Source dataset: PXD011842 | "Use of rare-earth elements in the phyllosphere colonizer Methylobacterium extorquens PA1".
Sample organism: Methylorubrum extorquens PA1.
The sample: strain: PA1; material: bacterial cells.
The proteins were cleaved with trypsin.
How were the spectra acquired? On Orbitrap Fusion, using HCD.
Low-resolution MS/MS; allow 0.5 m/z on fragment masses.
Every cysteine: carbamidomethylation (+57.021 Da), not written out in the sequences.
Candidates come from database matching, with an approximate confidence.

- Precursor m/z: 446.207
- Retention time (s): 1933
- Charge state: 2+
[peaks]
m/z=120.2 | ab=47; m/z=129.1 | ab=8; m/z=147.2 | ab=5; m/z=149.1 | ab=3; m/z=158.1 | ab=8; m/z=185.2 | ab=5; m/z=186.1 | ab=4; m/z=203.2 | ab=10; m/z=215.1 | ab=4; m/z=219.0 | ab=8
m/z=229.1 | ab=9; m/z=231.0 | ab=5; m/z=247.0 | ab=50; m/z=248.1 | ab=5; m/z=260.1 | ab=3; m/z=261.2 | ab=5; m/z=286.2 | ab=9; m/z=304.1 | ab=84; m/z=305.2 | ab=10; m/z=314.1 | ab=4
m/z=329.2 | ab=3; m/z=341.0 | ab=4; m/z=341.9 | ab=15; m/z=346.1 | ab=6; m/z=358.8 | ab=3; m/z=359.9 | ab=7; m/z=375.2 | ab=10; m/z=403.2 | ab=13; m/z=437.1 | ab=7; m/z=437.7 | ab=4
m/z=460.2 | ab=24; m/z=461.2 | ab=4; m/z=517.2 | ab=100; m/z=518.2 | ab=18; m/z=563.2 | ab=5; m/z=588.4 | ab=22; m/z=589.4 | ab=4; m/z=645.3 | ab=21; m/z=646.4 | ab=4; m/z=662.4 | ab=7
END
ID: GDMARGER (0.40)
Explained peaks: 517.2 = y4, 375.2 = b4, 158.1 = y1-NH3, 286.2 = b3-H2O or y2-H2O, 304.1 = y2 or b3, 588.4 = y5 or b6, 518.2 = y4 isotope